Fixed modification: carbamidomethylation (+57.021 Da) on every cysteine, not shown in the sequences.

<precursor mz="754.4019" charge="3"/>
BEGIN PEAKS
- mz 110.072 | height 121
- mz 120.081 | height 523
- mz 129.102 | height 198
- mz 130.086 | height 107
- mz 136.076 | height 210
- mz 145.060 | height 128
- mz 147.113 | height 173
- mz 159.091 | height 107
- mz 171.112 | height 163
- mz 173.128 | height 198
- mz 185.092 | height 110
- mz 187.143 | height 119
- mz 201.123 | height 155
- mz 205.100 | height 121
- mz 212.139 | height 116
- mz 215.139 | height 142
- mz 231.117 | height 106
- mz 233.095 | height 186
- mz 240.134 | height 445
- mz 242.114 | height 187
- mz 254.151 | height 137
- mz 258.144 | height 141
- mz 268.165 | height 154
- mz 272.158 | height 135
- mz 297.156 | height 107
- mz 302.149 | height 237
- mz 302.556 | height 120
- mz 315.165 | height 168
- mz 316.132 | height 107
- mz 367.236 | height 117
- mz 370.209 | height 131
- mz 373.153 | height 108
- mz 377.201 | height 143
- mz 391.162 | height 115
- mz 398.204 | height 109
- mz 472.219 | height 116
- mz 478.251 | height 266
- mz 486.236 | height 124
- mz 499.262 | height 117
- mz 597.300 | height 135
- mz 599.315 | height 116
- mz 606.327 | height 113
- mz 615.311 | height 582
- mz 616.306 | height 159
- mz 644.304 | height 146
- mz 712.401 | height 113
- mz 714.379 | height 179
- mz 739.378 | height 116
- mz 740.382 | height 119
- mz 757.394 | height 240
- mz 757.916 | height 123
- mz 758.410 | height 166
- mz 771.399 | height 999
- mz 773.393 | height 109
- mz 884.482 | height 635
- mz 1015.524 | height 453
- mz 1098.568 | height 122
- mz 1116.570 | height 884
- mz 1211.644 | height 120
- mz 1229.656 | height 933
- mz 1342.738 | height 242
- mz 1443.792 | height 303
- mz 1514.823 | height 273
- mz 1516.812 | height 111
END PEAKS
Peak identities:
147.113,y1
377.201,y3
478.251,y4
615.311,y5
714.379,y6
771.399,y7
884.482,y8
1015.524,y9
1116.570,y10
1229.656,y11
1342.738,y12
1443.792,y13
1514.823,y14
757.916,y14 2+
145.060,b2
258.144,b3
315.165,b4
129.102,y1-H2O
130.086,y1-NH3
231.117,y4-NH3 2+
597.300,y5-H2O
499.262,y9-H2O 2+
1098.568,y10-H2O
1211.644,y11-H2O
606.327,y11-H2O 2+
240.134,b3-H2O
297.156,b4-H2O
398.204,b5-H2O
171.112,internal IG
173.128,internal SI-CO
187.143,internal TI-CO
201.123,internal SI
205.100,internal TM-CO
215.139,internal TI
233.095,internal TM
254.151,internal IGT-H2O
272.158,internal IGT
391.162,internal GTTM
110.072,imm. H
Potential peptides:
1. GSIGTTMVATILTMLGVHTTEK, probability 99%
Molecular formula: C97H169N25O32S2; Share of listed intensity explained: 72%; Cleavages seen: 16 of 21; Protein's organism: Tenebrio molitor; Precursor neutral mass: 2260.184 Da; Stretches of unproven order: G1-S2, T5-V8, T20-E21

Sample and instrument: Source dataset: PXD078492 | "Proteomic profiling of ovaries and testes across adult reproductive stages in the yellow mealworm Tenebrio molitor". Sample organism: Tenebrio molitor. The peptides come from proteins digested with trypsin. The instrument in this experiment was Q Exactive HF; ions were fragmented by HCD.